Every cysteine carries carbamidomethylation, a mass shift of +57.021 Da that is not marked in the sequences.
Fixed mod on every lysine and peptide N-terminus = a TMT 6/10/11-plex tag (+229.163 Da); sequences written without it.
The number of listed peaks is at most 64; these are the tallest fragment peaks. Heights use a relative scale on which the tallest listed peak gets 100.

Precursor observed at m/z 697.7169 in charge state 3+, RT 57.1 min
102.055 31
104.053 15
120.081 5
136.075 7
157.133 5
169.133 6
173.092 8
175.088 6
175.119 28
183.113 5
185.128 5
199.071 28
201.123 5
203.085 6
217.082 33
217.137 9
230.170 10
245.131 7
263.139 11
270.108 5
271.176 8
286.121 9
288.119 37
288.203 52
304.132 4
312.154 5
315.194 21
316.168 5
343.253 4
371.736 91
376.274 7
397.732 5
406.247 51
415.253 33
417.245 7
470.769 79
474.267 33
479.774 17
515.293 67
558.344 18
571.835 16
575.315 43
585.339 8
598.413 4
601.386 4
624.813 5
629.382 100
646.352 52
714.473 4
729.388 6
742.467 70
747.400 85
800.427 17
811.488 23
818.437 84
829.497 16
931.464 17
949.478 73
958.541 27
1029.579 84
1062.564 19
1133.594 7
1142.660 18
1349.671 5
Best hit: LTNAISEAIMATATGEIR
P(correct): 99%
Other contenders: -
Elemental formula: C86[13C]4H156N23[15N]O30S
Calculated mass: 2090.1244 Da
Intensity explained: 72%
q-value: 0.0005
Precursor neutral mass: 2090.129 Da
Residues the ladder does not order: T2-N3
Fragment annotation: {"imm(E)": 102.055, "imm(M)": 104.053, "internal AI-CO": 157.133, "internal AT": 173.092, "internal MA-CO": 175.088, "y1": 175.119, "internal IS-H2O": 183.113, "internal AI": 185.128, "internal SE-H2O": 199.071, "internal IS": 201.123, "internal MA": 203.085, "internal SE": 217.082, "internal IM-CO": 217.137, "cleaved tag": 230.170, "internal IM": 245.131, "internal SEA-H2O": 270.108, "y2-NH3": 271.176, "internal MAT-H2O": 286.121, "internal SEA": 288.119, "y2": 288.203, "internal MAT": 304.132, "internal AIM": 316.168, "b1": 343.253, "y3": 417.245, "y4": 474.267, "b3": 558.344, "y5": 575.315, "a4": 601.386, "b4": 629.382, "y6": 646.352, "a5": 714.473, "y7-H2O": 729.388, "b5": 742.467, "y7": 747.400, "y8-H2O": 800.427, "b6-H2O": 811.488, "y8": 818.437, "b6": 829.497, "y9-H2O": 931.464, "y9": 949.478, "b7": 958.541, "b8": 1029.579, "y10": 1062.564, "y11": 1133.594, "b9": 1142.660, "y13": 1349.671}

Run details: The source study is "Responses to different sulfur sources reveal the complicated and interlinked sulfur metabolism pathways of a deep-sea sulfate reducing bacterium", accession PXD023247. Biological source: Oceanidesulfovibrio marinus. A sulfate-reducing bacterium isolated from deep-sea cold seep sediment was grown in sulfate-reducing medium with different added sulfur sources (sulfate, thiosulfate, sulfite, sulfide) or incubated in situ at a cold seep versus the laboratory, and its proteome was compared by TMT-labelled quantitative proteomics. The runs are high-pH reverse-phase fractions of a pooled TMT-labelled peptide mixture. Recorded for this sample: run type: fraction series; strain: CS1; material: cells. The proteins underwent trypsin digestion. The fragmentation method was HCD, and the measurements were made on Q Exactive Plus.